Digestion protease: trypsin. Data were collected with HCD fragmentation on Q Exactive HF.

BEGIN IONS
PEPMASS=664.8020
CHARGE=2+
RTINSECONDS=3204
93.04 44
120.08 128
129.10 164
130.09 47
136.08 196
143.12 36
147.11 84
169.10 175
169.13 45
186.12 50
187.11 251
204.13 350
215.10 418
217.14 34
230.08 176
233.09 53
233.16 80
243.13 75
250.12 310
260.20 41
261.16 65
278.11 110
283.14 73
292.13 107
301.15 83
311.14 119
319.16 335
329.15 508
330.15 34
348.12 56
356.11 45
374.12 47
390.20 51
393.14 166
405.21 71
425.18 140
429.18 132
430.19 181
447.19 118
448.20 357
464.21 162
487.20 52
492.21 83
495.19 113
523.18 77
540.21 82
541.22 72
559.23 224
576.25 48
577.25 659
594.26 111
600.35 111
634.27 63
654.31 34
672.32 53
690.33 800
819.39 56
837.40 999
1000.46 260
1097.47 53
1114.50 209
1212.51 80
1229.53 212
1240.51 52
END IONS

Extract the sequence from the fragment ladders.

For precursor m/z 664.8020 and charge 2+: neutral mass 1327.589 Da.

y fragments, read from the C-terminus, starting with one water and one proton (19.018):
y1 147.11: +128.09 = K
y2 204.13: +57.02 = G
y3 319.16: +115.03 = D
y4 448.20: +129.04 = E
y5 577.25: +129.05 = E
y6 690.33: +113.08 = L/I
y7 837.40: +147.07 = F
y8 1000.46: +163.06 = Y
y9 1114.50: +114.04 = N
y10 1229.53: +115.03 = D
From the last y ion to the intact peptide (MH+): 99.07 = V

b ions, from the N-terminus, starting at a proton (1.007):
b2 215.10: +214.09 = a gap that fits D + V (order open)
b3 329.15: +114.05 = N
b4 492.21: +163.06 = Y

Calculated mass 1327.593 Da; matched peptide VDNYFIEEDGK. The steps do not tell L from I, so the letters chosen there are not shown by the ladders.

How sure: high
Fragment assignments:
120.08  imm(F)
129.10  y1-H2O
130.09  y1-NH3
136.08  imm(Y)
147.11  y1
186.12  y2-H2O
187.11  a2
204.13  y2
215.10  b2
230.08  int. DN
233.16  int. FI-CO
243.13  int. IE
250.12  int. NY-CO
261.16  int. FI
278.11  int. NY
301.15  a3
311.14  b3-H2O
319.16  y3
329.15  b3
356.11  int. EED-H2O
374.12  int. EED
390.20  int. FIE
393.14  int. DNY
425.18  int. NYF
430.19  y4-H2O
448.20  y4
464.21  a4
487.20  int. IEED
492.21  b4
540.21  int. DNYF
559.23  y5-H2O
577.25  y5
672.32  y6-H2O
690.33  y6
819.39  y7-H2O
837.40  y7
1000.46  y8
1097.47  y9-NH3
1114.50  y9
1212.51  y10-NH3
1229.53  y10